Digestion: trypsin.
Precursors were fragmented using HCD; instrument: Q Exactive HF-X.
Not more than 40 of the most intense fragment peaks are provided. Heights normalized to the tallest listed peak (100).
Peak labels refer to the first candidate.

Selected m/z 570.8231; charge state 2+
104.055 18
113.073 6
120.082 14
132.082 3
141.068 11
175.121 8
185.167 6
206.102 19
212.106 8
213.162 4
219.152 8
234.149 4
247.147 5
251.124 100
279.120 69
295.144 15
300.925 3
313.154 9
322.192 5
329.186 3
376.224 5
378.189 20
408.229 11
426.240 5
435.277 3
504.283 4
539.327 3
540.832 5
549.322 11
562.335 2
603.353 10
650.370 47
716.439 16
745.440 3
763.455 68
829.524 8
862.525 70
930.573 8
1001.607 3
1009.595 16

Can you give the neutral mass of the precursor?
Take the m/z, subtract 1.00728, multiply what remains by 2, and you get 1139.632 Da.

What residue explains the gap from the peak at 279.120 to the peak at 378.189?
Peak-to-peak difference 99.069; matches valine (V), residue mass 99.068.

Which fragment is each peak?
104.055 imm M, 120.082 imm F, 175.121 y1, 185.167 VL-CO internal, 213.162 VL internal, 219.152 FV-CO internal, 247.147 FV internal, 251.124 a2, 279.120 b2, 322.192 y2, 329.186 LTN internal, 378.189 b3, 435.277 y3, 549.322 y4, 650.370 y5, 745.440 y6-H2O, 763.455 y6, 862.525 y7, 1009.595 y8

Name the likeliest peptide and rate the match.
MFVLTNIFR (very strong, 99%)

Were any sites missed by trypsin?
None present.

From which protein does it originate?
Lipid II isoglutaminyl synthase (glutamine-hydrolyzing) subunit MurT (murT, A0AB35G1R1, Leuconostoc gelidum), residues 132 to 140 (shared; other genes: 1).

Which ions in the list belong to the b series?
b2 and b3.

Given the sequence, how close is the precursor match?
Calculated m/z 570.8153 implies an error of +13.6 ppm.